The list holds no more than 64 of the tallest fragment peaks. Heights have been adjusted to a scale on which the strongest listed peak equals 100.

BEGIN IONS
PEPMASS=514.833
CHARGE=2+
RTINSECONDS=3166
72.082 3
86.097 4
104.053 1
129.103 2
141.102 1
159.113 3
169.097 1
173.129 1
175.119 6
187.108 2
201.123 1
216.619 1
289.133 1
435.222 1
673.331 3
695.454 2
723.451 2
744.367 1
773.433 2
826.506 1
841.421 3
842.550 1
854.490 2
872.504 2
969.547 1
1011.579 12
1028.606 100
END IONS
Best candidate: SVVTVLRVR, 90%
PTMs: none; Formula: C45H85N15O12; Theoretical neutral mass: 1027.6502 Da; Matched intensity: 13%; Bond coverage: 2 of 8; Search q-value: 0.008; Neutral mass: 1027.651 Da
Interpreted peaks:
mz,ion
72.082,immonium V
86.097,immonium L/I
159.113,a(2)
169.097,b(2)-H2O
175.119,y(1)
187.108,b(2)
842.550,y(7)
Probable second peptide in the scan: RVALPSVMR (2+, m/z 514.81): b(7) 723.451, y(7) 773.433, b(8) 854.490, y(8) 872.504

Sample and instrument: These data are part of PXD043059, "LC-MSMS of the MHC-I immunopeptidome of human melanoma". Sample species: Homo sapiens. Sample details: extract: MHC class I immunoprecipitated peptides. Note that the peptides were measured with no protease digestion. Run on orbitrap.